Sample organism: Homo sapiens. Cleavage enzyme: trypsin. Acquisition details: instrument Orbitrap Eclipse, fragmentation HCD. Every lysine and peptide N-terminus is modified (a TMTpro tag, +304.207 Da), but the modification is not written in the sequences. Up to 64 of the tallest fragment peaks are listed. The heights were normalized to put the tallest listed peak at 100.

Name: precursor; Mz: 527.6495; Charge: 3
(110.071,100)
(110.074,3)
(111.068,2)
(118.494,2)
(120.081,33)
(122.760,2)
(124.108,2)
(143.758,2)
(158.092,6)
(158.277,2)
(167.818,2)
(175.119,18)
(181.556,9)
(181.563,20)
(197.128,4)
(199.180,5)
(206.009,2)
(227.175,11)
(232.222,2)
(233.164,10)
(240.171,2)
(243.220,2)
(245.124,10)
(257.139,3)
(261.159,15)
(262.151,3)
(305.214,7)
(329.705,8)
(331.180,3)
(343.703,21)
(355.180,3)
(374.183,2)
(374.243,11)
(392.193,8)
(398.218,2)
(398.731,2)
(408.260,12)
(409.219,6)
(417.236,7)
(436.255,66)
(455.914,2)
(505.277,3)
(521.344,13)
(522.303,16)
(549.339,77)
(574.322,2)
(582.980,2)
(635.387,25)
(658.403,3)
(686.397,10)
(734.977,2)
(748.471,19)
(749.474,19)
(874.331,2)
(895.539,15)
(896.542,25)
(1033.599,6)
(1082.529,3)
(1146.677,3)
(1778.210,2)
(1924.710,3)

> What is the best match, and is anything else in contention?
{"MIHFILLFSR": "very strong, 99%"}

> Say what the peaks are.
imm(H) (110.071), b2 (549.339), b1 (436.255), imm(F) (120.081), y5 (635.387), b3²⁺ (343.703), y6 (748.471), y1 (175.119), y4 (522.303), internal-FI (261.159), y7 (895.539), a2 (521.344), a1 (408.260), internal-IL (227.175), internal-FIL (374.243), b3 (686.397), y2-NH3 (245.124), internal-FI-CO (233.164), y3-NH3 (392.193), b4²⁺ (417.236), tag ion (305.214), y3 (409.219), y1-NH3 (158.092), internal-IL-CO (199.180), a3 (658.403), y4-NH3 (505.277), y2 (262.151), internal-IHF (398.218)